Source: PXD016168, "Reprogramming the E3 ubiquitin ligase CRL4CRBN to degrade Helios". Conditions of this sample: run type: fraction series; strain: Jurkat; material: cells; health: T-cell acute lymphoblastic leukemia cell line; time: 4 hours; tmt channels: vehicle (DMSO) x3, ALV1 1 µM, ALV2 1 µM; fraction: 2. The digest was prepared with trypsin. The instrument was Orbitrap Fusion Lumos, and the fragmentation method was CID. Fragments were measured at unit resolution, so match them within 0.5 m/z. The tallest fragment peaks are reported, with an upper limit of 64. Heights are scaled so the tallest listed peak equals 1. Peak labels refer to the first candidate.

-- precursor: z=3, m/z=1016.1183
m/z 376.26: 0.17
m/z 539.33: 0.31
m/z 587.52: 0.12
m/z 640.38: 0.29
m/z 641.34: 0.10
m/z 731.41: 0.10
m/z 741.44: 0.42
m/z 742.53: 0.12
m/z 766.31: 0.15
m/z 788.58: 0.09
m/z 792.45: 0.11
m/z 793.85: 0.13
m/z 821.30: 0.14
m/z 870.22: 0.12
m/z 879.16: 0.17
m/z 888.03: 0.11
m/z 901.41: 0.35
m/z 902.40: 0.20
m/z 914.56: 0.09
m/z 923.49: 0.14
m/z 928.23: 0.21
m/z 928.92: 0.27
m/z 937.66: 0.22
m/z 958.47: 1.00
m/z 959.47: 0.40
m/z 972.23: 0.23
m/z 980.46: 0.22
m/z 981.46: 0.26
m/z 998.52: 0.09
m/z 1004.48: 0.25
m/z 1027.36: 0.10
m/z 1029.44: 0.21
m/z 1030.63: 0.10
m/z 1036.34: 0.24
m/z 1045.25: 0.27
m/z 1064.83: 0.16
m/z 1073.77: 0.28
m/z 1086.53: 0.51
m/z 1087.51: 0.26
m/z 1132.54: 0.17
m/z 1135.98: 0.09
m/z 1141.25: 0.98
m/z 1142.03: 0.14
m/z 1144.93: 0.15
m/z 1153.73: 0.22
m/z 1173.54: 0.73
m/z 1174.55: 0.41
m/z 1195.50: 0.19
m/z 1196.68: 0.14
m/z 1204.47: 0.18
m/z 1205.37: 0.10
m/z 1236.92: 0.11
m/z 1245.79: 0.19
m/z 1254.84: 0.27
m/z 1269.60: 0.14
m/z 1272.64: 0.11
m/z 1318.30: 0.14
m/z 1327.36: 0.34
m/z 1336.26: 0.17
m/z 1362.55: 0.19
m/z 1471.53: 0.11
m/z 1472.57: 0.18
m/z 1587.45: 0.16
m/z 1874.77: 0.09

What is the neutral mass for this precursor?
From (m/z − 1.00728) × 3 we get 3045.333 Da.

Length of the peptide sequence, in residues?
It contains 25 residues.

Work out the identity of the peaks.
376.26: y1, 539.33: y2, 640.38: y3, 741.44: y4, 901.41: y5, 958.47: y6, 1029.44: y7, 1086.53: y8, 1173.54: y9, 587.52: y9++, 1272.64: y10, 788.58: y13++, 1141.25: y19++, 1362.55: y23++, 766.31: b6, 1471.53: b12, 793.85: b13++, 888.03: b15++, 937.66: b16++, 1045.25: b19++, 1073.77: b20++, 1153.73: b21++, 1204.47: b22++, 1254.84: b23++, 1336.26: b24++, 1144.93: b21-NH3++ or b21-H2O++, 641.34: y3 isotope, 742.53: y4 isotope, 959.47: y6 isotope, 1030.63: y7 isotope, 1087.51: y8 isotope, 1174.55: y9 isotope

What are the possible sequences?
YC[+57.0215]ADQQPENHEVDTSVSGAGC[+57.0215]TTYK[+229.1629] (prob. 99%)

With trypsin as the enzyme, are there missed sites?
There are none.

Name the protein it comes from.
RAB7A-interacting MON1-CCZ1 complex subunit 1 (RIMOC1, A6NDU8), residues 224 to 248.

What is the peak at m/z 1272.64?
The signal at m/z 1272.64 corresponds to y10, namely the last 10 residues (VSGAGCTTYK), charge 1+.